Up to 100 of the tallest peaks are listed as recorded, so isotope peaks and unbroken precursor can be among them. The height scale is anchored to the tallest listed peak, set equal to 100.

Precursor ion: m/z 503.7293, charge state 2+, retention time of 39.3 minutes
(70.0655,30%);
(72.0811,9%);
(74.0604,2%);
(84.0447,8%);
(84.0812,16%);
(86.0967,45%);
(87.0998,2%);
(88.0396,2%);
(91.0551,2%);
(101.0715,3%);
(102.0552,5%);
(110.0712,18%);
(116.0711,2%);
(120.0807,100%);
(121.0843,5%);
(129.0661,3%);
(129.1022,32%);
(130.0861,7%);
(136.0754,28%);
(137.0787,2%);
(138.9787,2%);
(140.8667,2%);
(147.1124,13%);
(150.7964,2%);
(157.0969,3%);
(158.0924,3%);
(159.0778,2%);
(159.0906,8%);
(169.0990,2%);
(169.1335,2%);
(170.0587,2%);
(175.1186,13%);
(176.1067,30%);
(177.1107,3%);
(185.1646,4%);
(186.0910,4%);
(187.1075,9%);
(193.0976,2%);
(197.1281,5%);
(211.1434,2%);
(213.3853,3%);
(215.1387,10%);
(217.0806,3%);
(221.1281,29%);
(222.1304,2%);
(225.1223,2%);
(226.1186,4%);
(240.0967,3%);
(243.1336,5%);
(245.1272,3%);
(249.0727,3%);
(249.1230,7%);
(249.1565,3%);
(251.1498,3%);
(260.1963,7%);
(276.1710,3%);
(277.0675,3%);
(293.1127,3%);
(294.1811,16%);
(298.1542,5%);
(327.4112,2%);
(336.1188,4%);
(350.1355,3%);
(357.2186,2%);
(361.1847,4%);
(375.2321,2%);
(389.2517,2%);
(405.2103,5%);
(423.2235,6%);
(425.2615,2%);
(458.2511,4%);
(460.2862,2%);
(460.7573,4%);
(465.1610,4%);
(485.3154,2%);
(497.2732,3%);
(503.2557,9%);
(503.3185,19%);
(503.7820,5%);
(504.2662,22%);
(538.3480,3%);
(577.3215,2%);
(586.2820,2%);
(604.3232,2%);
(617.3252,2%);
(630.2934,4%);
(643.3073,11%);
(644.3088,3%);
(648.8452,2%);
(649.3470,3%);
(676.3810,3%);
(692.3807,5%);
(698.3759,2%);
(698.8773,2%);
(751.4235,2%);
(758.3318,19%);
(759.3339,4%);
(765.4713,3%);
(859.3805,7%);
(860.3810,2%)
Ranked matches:
- FTDGYEFK (confidence 99%)
PTMs: none; Chemical formula: C48H63N9O15; Bond coverage: 7 of 7
Ion assignments: 74.0604: T immonium | 84.0447: E-H2O immonium | 84.0812: K-NH3 immonium | 88.0396: D immonium | 102.0552: E immonium | 120.0807: F immonium | 121.0843: F immonium iso1 | 129.1022: y1-H2O | 130.0861: y1-NH3 | 136.0754: Y immonium | 137.0787: Y immonium iso1 | 147.1124: y1 | 221.1281: a2 | 222.1304: a2 iso1 | 249.1230: b2 | 276.1710: y2-H2O | 294.1811: y2 | 336.1188: internal-DGY | 350.1355: internal-GYE | 405.2103: y3-H2O | 423.2235: y3 | 465.1610: internal-DGYE | 586.2820: y4 | 643.3073: y5 | 644.3088: y5 iso1 | 758.3318: y6 | 759.3339: y6 iso1 | 859.3805: y7 | 860.3810: y7 iso1

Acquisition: Species of origin: Maribacter sp. MAR_2009_72. Conditions of this sample: strain: MAR_2009_72 (DSM 29384); material: cells; medium: HaHa_100V with 0.3 g/L casamino acids; treatment: galactose; dose: 2 g/L; time: harvest at OD600 0.25. Digestion: trypsin. MS instrument: Q Exactive HF | fragmentation: HCD.